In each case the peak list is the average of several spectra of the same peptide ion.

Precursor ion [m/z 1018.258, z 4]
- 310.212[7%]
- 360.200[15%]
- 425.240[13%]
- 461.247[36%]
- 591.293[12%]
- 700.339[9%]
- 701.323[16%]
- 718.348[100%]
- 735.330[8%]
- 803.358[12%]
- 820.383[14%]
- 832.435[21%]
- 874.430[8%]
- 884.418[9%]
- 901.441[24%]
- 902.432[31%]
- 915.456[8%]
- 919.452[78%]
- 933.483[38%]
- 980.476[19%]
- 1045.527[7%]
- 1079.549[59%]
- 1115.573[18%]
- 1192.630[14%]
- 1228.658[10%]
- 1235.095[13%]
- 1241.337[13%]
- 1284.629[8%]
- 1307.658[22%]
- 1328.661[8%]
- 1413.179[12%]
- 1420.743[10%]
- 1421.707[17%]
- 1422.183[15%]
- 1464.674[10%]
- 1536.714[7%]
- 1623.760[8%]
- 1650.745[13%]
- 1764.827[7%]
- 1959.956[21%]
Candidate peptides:
1) LATEFSGNVPVLN[+0.9840]AGDGSNQHPTQTLLDLFTIQETQGR (prob. 70%)
2) LATEFSGNVPVLNAGDGSN[+0.9840]QHPTQTLLDLFTIQETQGR (prob. 20%)
From protein: Aspartate carbamoyltransferase catalytic subunit (pyrB, P0A786)
Species: Escherichia coli
Peak annotations for the leading candidate:
- 310.212[7%] [int(PVL)]
- 360.200[15%] [y(3)]
- 425.240[13%] [int(PVLN[+0.9840])]
- 461.247[36%] [y(4)]
- 591.293[12%] [n/a]
- 700.339[9%] [y(6)-H2O]
- 701.323[16%] [y(6)-NH3]
- 718.348[100%] [y(6)]
- 735.330[8%] [n/a]
- 803.358[12%] [b(8)-NH3]
- 820.383[14%] [b(8)]
- 832.435[21%] [n/a]
- 874.430[8%] [n/a]
- 884.418[9%] [n/a]
- 901.441[24%] [b(9)-H2O]
- 902.432[31%] [b(9)-NH3]
- 915.456[8%] [y(8)-NH3]
- 919.452[78%] [b(9)]
- 933.483[38%] [n/a]
- 980.476[19%] [n/a]
- 1045.527[7%] [n/a]
- 1079.549[59%] [y(9)]
- 1115.573[18%] [b(11)]
- 1192.630[14%] [y(10)]
- 1228.658[10%] [b(12)]
- 1235.095[13%] [n/a]
- 1241.337[13%] [n/a]
- 1284.629[8%] [n/a]
- 1307.658[22%] [y(11)]
- 1328.661[8%] [y(24)(2+)]
- 1413.179[12%] [y(26)-NH3(2+)]
- 1420.743[10%] [y(12)]
- 1421.707[17%] [n/a]
- 1422.183[15%] [n/a]
- 1464.674[10%] [n/a]
- 1536.714[7%] [n/a]
- 1623.760[8%] [n/a]
- 1650.745[13%] [n/a]
- 1764.827[7%] [n/a]
- 1959.956[21%] [n/a]

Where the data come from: The origin of the sample is Escherichia coli. The peptide ions were fragmented by HCD.